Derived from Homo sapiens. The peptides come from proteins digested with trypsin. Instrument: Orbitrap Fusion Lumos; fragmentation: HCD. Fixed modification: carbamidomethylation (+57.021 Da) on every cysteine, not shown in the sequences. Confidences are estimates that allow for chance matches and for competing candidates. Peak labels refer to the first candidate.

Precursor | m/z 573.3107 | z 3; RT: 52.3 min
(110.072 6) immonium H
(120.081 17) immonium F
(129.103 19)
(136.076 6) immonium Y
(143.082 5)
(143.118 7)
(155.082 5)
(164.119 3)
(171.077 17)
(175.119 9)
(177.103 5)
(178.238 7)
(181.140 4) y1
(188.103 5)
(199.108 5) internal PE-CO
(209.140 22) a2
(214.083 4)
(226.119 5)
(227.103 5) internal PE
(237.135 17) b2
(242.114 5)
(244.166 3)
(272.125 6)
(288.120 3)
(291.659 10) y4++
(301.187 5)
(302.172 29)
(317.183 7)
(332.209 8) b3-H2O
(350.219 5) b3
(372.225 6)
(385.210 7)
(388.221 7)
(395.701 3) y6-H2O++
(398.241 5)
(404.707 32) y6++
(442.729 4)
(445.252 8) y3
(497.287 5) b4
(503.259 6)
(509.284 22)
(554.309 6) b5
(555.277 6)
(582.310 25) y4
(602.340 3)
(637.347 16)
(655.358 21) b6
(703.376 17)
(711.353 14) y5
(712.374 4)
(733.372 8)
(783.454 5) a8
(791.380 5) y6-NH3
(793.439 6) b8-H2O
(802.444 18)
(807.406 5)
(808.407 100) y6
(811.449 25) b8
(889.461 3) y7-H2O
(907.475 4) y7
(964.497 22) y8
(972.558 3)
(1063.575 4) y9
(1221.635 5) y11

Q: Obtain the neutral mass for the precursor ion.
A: 1716.910 Da, the result of (m/z minus 1.00728) times 3.

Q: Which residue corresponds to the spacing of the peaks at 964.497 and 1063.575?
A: With a residue mass of 99.068, valine (V) matches the gap of 99.078.

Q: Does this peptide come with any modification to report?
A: Yes, it is modified: a heavy SILAC label on R15.

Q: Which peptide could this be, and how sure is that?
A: {"HVLFGTVGVPEHTYR(+6)": "very high"}

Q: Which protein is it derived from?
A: Thy-1 membrane glycoprotein (THY1, P04216), residues 61 to 75.

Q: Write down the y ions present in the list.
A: y1, y3, y4, y5, y6, y7, y8, y9 and y11.

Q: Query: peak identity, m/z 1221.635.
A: The peak at m/z 1221.635 belongs to y11, i.e. the last 11 residues (GTVGVPEHTYR), charge 1+.

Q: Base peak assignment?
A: The signal at m/z 808.407 is annotated y6: the last 6 residues (PEHTYR), charge 1+.